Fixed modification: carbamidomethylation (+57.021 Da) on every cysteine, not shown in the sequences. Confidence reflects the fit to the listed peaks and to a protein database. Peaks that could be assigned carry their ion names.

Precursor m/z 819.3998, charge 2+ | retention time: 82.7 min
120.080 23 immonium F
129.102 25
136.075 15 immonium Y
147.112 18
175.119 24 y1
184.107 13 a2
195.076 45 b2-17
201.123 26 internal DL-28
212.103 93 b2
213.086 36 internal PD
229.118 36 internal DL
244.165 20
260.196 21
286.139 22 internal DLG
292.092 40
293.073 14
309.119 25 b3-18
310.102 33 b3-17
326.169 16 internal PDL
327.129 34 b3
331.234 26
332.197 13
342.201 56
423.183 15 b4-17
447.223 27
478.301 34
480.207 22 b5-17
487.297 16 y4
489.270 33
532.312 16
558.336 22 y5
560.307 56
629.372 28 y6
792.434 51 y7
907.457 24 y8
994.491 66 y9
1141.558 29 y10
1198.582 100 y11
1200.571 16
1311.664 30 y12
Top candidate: NPDLGFSDYAAAQLR
P(correct): 0.99
Modifications: none; Elemental formula: C72H108N20O24; Calculated mass: 1636.7845 Da; Bond coverage: 11 of 14; Source protein: Pre-mRNA-splicing factor SYF2 (SYF2, O95926); Species: Homo sapiens; Neutral mass: 1636.785 Da; Order not shown by the fragments: N1-P2, A12-L14

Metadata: Organisms in this study: Caenorhabditis elegans and Homo sapiens. Cleaved with trypsin. Setup: Q Exactive HF, HCD.